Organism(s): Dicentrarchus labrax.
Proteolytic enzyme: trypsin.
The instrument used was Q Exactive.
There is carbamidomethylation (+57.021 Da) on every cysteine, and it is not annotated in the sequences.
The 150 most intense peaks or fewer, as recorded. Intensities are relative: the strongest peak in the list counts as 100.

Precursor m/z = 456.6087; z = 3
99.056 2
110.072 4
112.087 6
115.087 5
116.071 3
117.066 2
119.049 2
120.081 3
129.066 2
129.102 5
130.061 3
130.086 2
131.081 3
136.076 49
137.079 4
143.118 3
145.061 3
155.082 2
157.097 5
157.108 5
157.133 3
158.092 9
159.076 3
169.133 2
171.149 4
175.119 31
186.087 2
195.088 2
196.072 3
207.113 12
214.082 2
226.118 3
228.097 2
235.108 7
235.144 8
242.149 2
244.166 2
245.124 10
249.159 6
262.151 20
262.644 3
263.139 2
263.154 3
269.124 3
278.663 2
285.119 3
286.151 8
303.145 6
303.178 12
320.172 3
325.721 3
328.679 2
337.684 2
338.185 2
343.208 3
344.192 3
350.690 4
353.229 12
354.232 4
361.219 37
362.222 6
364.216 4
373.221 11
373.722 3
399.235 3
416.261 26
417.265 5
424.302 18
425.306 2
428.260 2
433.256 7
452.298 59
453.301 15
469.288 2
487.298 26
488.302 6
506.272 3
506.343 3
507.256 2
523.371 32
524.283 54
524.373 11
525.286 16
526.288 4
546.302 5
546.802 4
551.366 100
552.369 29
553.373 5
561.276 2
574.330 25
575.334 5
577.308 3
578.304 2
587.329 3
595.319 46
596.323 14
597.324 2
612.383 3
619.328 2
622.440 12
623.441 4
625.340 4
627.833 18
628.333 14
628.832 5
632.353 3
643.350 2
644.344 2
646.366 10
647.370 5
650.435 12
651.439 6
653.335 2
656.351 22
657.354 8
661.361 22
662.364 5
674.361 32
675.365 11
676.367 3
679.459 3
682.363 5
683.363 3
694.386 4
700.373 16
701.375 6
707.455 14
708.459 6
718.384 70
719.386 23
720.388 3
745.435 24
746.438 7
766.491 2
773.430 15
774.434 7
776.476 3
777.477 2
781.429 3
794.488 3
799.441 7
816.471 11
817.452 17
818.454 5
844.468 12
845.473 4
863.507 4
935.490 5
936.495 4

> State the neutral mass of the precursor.
The calculation (m/z − 1.00728) × 3 returns 1366.804 Da.

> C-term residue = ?
Arginine [R].

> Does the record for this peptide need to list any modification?
The answer is no.

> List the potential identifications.
RPVVVVGSSALQR
Confidence: almost certain

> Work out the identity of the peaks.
[(551.366, "b5+"), (718.384, "y7+"), (452.298, "b4+"), (523.371, "a5+"), (175.119, "y1+"), (552.369, "b5+ iso1"), (416.261, "y3+"), (487.298, "y4+"), (574.330, "y5+"), (719.386, "y7+ iso1"), (661.361, "y6+"), (424.302, "a4+"), (817.452, "y8+"), (700.373, "y7-H2O+"), (453.301, "b4+ iso1"), (707.455, "b7+"), (650.435, "b6+"), (622.440, "a6+"), (353.229, "b3+"), (303.178, "y2+"), (524.373, "a5+ iso1"), (158.092, "y1-NH3+"), (286.151, "y2-NH3+"), (799.441, "y8-H2O+"), (112.087, "immonium R-NH3"), (651.439, "b6+ iso1"), (701.375, "y7-H2O+ iso1"), (708.459, "b7+ iso1"), (488.302, "y4+ iso1"), (417.265, "y3+ iso1"), (818.454, "y8+ iso1"), (129.102, "internal VG-CO"), (575.334, "y5+ iso1"), (157.108, "y1-H2O+"), (553.373, "b5+ iso2"), (662.364, "y6+ iso1"), (157.097, "internal VG"), (354.232, "b3+ iso1"), (350.690, "y7-H2O++"), (863.507, "b9-H2O+"), (623.441, "a6+ iso1"), (131.081, "internal SA-CO"), (776.476, "b8-H2O+"), (794.488, "b8+"), (145.061, "internal GS"), (720.388, "y7+ iso2"), (399.235, "y3-NH3+"), (325.721, "b6++"), (679.459, "a7+"), (159.076, "internal SA"), (777.477, "b8-H2O+ iso1"), (425.306, "a4+ iso1"), (278.663, "y5-H2O++"), (469.288, "y4-H2O+"), (766.491, "a8+"), (643.350, "y6-H2O+"), (242.149, "internal LQ"), (117.066, "internal GS-CO")]
Looks chimeric with: LYRPGSVAYVSR (3+, m/z 456.59): y2+ 262.151, y3+ 361.219, b3+ 433.256, y4+ 524.283, b5+ 587.329, y5+ 595.319, b6+ 674.361, y6+ 694.386, b7+ 773.430, b8+ 844.468, y9+ 935.490